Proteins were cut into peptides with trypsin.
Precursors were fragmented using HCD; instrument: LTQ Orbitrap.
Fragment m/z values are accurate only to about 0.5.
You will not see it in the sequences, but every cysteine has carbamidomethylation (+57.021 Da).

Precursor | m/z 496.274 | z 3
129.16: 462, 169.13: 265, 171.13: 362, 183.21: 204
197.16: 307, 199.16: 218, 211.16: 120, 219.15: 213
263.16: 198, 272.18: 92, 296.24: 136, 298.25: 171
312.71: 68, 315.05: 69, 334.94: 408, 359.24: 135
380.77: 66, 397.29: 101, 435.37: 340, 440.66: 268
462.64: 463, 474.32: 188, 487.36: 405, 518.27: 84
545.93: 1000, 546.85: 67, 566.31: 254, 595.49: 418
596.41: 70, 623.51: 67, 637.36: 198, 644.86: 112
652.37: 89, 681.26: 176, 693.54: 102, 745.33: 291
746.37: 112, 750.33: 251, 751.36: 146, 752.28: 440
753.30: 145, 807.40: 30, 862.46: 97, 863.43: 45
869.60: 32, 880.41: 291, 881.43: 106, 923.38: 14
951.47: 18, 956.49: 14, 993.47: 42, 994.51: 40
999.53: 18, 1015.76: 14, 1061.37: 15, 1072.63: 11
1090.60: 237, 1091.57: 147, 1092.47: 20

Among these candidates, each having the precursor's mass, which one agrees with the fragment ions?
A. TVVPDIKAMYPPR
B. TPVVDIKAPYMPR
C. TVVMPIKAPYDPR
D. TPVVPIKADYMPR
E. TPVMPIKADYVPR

Answer: D
b and y ion matches: 7 for A, 12 for B, 3 for C, 15 for D and 6 for E.

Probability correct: 99%
Peaks accounted for: 171.13 a2; 199.16 b2; 272.18 y2; 298.25 b3; 359.24 b7-18(2+); 397.29 b4; 440.66 y7(2+); 462.64 y12(3+); 545.93 y9(2+); 566.31 y4; 595.49 y10(2+); 644.86 y11(2+); 681.26 y5; 693.54 y12(2+); 752.28 y6; 753.30 y6 13C; 862.46 y7-18; 880.41 y7; 881.43 y7 13C; 993.47 y8; 1090.60 y9; 1091.57 y9 13C